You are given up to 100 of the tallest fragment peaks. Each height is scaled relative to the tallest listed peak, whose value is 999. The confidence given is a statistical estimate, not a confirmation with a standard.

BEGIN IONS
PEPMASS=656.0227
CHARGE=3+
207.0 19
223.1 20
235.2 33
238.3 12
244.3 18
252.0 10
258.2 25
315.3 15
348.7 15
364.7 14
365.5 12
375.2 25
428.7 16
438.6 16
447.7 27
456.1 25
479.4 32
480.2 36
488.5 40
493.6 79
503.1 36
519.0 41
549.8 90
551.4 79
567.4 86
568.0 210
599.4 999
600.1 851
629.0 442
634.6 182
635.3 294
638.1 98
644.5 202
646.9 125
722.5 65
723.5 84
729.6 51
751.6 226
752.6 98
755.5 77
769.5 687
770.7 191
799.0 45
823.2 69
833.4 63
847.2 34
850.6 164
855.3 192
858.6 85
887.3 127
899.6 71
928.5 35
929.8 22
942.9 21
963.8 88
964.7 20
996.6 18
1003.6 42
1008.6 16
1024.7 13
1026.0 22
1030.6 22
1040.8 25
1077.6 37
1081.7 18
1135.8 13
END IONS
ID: EQLLREPHLQSM(ox)LSLR
Match confidence: very strong
Molecular formula: C84H144N26O26S | Monoisotopic mass: 1965.0466 Da | Share of listed intensity explained: 47% | Source protein: Protein TANC2 (TANC2, Q9HCD6) | Residues: 490-505 | Species: Homo sapiens | Stretches of unproven order: E1-Q2, L3-E6, P7-H8, S14-R16
Fragment annotation:
599.4: y10^2
769.5: b6
635.3: y5
751.6: b6-18
855.3: y14^2
770.7: b6 13C
850.6: y7
752.6: b6-18 13C
549.8: b9-18^2
963.8: y8
722.5: y6
1003.6: b8
488.5: y4
375.2: y3
258.2: b2
964.7: y8 13C

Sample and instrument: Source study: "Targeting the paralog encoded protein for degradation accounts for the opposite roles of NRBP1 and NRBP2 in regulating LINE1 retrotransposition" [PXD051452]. The specimen is from Homo sapiens. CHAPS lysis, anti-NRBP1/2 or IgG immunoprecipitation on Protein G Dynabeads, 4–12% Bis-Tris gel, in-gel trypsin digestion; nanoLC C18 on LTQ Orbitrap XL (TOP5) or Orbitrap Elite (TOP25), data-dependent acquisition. Sample conditions: strain: MCF-7; material: cells; extract: immunoprecipitate, in-gel trypsin digest. Digestion was done with trypsin. Fragment masses are of low resolution, good to about 0.5 m/z.